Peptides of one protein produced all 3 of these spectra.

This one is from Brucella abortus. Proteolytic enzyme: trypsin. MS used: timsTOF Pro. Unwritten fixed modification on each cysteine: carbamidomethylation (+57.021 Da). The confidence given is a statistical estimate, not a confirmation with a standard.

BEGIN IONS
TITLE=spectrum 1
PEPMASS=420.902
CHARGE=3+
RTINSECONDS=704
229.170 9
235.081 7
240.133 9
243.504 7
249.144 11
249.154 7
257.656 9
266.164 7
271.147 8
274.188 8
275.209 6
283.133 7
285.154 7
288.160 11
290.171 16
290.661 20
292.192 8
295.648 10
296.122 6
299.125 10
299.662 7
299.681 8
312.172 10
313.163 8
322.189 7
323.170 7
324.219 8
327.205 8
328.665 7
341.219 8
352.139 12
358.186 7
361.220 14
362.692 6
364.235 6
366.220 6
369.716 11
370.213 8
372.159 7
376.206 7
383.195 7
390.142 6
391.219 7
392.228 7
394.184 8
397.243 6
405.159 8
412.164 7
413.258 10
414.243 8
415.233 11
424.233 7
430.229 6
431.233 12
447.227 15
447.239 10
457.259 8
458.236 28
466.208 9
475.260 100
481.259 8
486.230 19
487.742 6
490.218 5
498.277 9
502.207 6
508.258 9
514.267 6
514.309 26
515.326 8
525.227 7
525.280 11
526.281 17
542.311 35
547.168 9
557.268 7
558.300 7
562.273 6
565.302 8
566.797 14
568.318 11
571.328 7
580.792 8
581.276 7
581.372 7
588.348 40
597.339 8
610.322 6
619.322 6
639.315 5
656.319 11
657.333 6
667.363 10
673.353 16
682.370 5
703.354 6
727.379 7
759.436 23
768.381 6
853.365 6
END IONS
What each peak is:
274.188,y2
328.665,b5-17^2+
361.220,y3
413.258,b3
457.259,y4-18
458.236,y4-17
475.260,y4
514.309,a4
525.280,b4-17
542.311,b4
566.797,y9^2+
571.328,y5-17
588.348,y5
656.319,b5-17
673.353,b5
Plausible peptides:
- KRQEMLNSVR, probability 0.99

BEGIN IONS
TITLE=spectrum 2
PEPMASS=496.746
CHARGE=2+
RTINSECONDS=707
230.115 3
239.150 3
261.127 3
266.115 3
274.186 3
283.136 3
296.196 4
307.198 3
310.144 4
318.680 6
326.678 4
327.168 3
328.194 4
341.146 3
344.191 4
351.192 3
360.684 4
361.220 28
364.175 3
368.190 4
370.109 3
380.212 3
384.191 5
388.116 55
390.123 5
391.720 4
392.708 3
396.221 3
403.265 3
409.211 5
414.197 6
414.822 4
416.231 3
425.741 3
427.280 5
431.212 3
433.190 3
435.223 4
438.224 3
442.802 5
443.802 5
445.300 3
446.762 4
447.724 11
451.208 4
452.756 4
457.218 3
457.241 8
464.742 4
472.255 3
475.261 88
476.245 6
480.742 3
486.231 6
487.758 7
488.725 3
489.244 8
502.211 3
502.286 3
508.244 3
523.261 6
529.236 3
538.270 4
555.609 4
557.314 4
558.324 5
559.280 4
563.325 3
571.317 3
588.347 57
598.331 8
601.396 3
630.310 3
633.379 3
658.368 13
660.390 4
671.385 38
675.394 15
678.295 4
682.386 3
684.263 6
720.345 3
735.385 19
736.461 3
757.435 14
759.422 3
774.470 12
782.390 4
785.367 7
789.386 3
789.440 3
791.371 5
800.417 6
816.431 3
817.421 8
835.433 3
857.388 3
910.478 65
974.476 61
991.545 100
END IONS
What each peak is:
230.115,a2
274.186,y2
341.146,b3-64
344.191,y3-17
361.220,y3
368.190,y6^2+
388.116,b3-17
464.742,prec-64^2+
475.261,y4
571.317,y5-17
588.347,y5
671.385,y6-64
735.385,y6
Plausible peptides:
- QEM(+15.99)LNSVR, probability 0.99

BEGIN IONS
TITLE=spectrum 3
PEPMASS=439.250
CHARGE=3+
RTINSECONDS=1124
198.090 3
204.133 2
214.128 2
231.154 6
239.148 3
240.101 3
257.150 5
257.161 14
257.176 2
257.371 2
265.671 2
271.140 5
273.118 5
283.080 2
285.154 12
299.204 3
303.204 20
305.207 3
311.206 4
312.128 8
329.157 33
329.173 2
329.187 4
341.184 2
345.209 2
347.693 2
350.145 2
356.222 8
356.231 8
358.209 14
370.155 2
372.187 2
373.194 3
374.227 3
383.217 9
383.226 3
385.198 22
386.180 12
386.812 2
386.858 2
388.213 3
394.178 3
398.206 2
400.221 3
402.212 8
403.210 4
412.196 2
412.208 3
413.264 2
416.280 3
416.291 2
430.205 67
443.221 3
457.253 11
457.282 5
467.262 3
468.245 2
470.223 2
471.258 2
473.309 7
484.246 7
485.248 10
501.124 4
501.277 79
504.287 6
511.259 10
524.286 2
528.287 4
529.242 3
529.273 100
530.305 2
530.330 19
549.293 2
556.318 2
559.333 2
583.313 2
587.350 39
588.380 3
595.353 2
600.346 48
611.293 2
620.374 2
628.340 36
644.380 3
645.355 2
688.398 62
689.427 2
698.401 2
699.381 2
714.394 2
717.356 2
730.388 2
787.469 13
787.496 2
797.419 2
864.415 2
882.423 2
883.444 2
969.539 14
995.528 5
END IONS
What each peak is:
204.133,y2
214.128,b2
257.150,y6-17^2+
265.671,y6^2+
273.118,internal TGGG
285.154,internal GGGI
303.204,y3
312.128,b3-17
329.157,b3
385.198,b8-17^2+
402.212,a4
412.196,b4-18
416.291,y4
430.205,b4
473.309,y5
501.277,a5
511.259,b5-18
529.273,b5
530.330,y6
587.350,y7
600.346,a6
628.340,b6
688.398,y8
787.469,y9
995.528,b11-18
Plausible peptides:
- RGDTVVTGGGIVGK, probability 0.99

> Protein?
Sec translocon accessory complex subunit YajC (yajC, P0C120).

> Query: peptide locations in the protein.
KRQEMLNSVR (47-56), QEMLNSVR (49-56), RGDTVVTGGGIVGK (57-70).

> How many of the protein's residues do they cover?
Coverage 21% (24/113 residues).